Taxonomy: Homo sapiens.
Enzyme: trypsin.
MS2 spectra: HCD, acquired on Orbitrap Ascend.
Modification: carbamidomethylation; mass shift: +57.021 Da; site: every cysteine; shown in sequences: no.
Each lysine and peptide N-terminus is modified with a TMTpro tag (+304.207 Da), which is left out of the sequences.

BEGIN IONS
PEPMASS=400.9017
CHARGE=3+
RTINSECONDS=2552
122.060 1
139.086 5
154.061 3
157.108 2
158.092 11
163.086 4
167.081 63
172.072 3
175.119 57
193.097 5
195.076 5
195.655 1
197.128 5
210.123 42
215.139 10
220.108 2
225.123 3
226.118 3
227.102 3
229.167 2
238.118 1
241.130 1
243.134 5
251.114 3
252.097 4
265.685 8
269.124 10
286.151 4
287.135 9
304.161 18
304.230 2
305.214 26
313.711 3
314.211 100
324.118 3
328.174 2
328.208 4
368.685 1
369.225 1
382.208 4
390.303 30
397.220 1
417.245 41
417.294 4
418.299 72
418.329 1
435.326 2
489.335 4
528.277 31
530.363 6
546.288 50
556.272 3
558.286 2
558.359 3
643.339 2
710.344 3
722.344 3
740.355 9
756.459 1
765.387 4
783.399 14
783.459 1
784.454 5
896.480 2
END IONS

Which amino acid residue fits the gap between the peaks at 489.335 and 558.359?
The residue matching the gap of 69.024 is serine (S) with dehydration, residue mass 69.021.

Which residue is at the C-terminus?
That is arginine (R).

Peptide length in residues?
Residue count: 8.

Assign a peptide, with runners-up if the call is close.
LAS(-18.01)PELER
How sure: fairly high

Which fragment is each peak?
internal S(-18.01)P-28 (139.086) | y1-18 (157.108) | y1-17 (158.092) | internal S(-18.01)P (167.081) | y1 (175.119) | internal EL-28 (215.139) | internal AS(-18.01)P-18 (220.108) | internal EL-18 (225.123) | internal PE (227.102) | internal AS(-18.01)P (238.118) | internal EL (243.134) | y2-18 (286.151) | y2-17 (287.135) | y2 (304.161) | whole tag (305.214) | a1 (390.303) | y3 (417.245) | b1 (418.299) | b2 (489.335) | y4-18 (528.277) | a3 (530.363) | y4 (546.288) | b3 (558.359) | y5 (643.339) | a5 (756.459) | y7-18 (765.387) | y7 (783.399) | b5 (784.454)

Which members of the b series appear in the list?
b1, b2, b3 and b5.

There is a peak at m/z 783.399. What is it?
It is y7 at m/z 783.399: the last 7 residues (ASPELER), charge 1+.

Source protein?
Transcription factor JunD (JUND, P17535), residues 98 to 105; the same sequence is also encoded elsewhere (other genes: 1).

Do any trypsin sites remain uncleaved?
Missed sites: 0.